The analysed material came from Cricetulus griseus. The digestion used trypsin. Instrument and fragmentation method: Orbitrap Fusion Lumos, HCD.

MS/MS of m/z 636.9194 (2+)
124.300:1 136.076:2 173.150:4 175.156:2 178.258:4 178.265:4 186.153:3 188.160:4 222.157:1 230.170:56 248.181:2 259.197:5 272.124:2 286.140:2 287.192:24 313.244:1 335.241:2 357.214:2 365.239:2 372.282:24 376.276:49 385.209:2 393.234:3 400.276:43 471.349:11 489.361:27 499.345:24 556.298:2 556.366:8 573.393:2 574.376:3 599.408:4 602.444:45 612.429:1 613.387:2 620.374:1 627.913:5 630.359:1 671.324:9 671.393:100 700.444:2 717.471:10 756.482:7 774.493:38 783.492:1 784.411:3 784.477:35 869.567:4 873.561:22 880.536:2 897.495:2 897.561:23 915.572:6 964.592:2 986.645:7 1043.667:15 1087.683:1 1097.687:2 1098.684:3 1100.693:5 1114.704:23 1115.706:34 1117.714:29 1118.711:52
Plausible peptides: {"(tmt)-GLVGDIIK(tmt)": "99%"}
Modified residues: a TMT 6/10/11-plex tag on the N-terminus and a TMT 6/10/11-plex tag on K8; Bond coverage: 7 of 7; Source protein: Nucleoside diphosphate kinase (LOC100765627, G3HBD3); Position in protein: 19-26; Observed mass: 1271.824 Da; Order not fixed by the main ion series: none
Peak assignments:
mz,ion
230.17,whole tag
259.20,a1
272.12,internal VGD
286.14,internal GDI
287.19,b1
372.28,a2
376.28,y1
385.21,internal LVGD
400.28,b2
471.35,a3
489.36,y2
499.35,b3
556.37,b4
602.44,y3
627.91,precursor-H2O²⁺
671.39,b5
700.44,y4-NH3
717.47,y4
756.48,y5-H2O
774.49,y5
784.48,b6
869.57,a7
873.56,y6
897.56,b7
986.65,y7